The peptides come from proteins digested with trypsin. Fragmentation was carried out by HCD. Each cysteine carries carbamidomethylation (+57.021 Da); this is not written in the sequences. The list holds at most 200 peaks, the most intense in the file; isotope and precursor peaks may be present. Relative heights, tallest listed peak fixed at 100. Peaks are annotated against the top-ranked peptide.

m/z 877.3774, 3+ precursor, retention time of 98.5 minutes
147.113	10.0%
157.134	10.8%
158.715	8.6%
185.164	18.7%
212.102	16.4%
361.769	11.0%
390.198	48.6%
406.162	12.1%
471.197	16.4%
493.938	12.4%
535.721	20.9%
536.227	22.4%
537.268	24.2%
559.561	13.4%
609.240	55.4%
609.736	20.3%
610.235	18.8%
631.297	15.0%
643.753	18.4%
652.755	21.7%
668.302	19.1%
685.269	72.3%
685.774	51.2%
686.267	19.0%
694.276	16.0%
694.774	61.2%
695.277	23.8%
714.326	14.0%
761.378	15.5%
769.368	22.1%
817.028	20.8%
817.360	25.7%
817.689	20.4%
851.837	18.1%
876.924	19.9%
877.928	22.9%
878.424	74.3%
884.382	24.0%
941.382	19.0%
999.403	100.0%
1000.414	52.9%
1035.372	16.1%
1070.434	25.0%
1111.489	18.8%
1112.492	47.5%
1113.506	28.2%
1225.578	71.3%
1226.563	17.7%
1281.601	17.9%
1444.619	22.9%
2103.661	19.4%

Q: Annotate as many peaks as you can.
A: 999.40 is y8, 1225.58 is y10, 609.24 is b10(2+), 1000.41 is y8 iso1, 390.20 is y3, 1112.49 is y9, 1070.43 is b9, 537.27 is y4, 884.38 is y7, 536.23 is b9(2+) iso1, 652.76 is b11(2+), 535.72 is b9(2+), 609.74 is b10(2+) iso1, 668.30 is y5, 941.38 is b8, 610.24 is b10(2+) iso2, 643.75 is b11-H2O(2+), 471.20 is b8(2+), 694.28 is b12-H2O(2+), 631.30 is b6, 147.11 is y1

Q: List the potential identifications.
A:
  DAGIHHM[Oxidation]YEM[Oxidation]STLIDDTMFNEK, 99%

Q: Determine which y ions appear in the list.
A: y1, y3, y4, y5, y7, y8, y9 and y10.